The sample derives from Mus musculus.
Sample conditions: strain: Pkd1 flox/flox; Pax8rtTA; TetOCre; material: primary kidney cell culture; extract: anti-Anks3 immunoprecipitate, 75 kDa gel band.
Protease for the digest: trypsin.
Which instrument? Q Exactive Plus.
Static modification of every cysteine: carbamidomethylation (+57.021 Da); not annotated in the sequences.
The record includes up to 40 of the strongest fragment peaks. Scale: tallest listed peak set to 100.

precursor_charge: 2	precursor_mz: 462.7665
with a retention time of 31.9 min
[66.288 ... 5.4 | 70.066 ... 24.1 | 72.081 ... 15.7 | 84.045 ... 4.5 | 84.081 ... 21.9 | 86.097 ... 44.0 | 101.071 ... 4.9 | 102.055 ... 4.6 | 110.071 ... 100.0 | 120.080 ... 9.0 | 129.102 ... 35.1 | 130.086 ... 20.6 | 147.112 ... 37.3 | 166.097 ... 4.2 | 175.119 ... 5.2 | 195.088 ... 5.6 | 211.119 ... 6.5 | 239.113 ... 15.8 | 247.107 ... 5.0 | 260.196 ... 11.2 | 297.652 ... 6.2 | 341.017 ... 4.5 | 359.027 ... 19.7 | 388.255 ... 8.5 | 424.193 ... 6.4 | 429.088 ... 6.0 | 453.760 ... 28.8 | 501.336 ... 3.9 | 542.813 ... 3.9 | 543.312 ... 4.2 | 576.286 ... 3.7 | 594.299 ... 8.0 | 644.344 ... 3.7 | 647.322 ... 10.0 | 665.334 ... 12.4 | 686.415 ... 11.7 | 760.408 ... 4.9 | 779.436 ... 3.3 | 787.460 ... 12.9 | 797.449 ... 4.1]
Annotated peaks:
* 110.071 = H immonium
* 86.097 = L/I immonium
* 147.112 = y1
* 129.102 = y1-H2O
* 453.760 = p-H2O^2+
* 84.081 = K-NH3 immonium
* 130.086 = y1-NH3
* 239.113 = b2
* 787.460 = y8
* 665.334 = b7
* 686.415 = y7
* 260.196 = y2
* 647.322 = b7-H2O
* 388.255 = y4
* 594.299 = b6
* 211.119 = a2
* 424.193 = b4
* 297.652 = b6^2+
* 760.408 = b8-H2O
* 101.071 = Q immonium
* 84.045 = Q-NH3 immonium
* 501.336 = y5
* 576.286 = b6-H2O
Likeliest peptide: HTGQIGALK
Probability: 0.99
Modified residues: none | Elemental formula: C40H69N13O12 | Calculated monoisotopic mass: 923.5189 Da | Error: -0.5 ppm | Share of listed intensity explained: 77% | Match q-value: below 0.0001 | Protein: Threonine--tRNA ligase, mitochondrial (Tars2, Q3UQ84) | Residues: 252-260 | Organism: Mus musculus | Neutral mass: 923.518 Da | Order taken from the database: G3-Q4